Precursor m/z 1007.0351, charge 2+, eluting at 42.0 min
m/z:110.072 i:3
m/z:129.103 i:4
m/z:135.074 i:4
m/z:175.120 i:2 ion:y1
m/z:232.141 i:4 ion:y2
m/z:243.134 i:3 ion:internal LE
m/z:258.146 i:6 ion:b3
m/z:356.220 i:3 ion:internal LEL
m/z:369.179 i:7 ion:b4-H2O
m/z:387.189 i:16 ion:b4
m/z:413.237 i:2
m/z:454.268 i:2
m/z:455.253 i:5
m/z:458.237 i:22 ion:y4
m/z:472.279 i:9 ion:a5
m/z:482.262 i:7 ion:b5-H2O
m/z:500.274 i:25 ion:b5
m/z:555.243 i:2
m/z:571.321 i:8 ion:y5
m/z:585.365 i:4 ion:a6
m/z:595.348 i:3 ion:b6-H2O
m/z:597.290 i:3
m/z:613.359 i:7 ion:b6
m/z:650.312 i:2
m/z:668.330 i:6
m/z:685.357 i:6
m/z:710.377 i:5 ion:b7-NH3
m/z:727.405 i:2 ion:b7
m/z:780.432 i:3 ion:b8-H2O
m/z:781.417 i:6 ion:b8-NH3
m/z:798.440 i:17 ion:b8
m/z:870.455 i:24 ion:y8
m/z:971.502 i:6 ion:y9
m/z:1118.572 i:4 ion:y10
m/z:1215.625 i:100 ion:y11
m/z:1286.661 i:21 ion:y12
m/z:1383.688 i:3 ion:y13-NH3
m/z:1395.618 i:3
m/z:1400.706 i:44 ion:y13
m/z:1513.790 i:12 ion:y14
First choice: SGLELINAPFTPAMLPEGR
Reliability: 99%
Modifications: none | Precursor error: +7.7 ppm | Intensity explained: 90% | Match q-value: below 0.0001 | Protein's organism: Nitratidesulfovibrio vulgaris | Order not fixed by the main ion series: S1-L3, P12-M14, P16-E17

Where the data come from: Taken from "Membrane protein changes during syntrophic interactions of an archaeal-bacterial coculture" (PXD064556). Species listed for the study: Nitratidesulfovibrio vulgaris str. Hildenborough and Methanococcus maripaludis S2. Conditions of this sample: material: whole cells; medium: CCMA medium, anaerobic, 37 °C; time: stationary phase. Proteolytic enzyme: trypsin. Spectra were recorded on Orbitrap Exploris 480 using HCD fragmentation.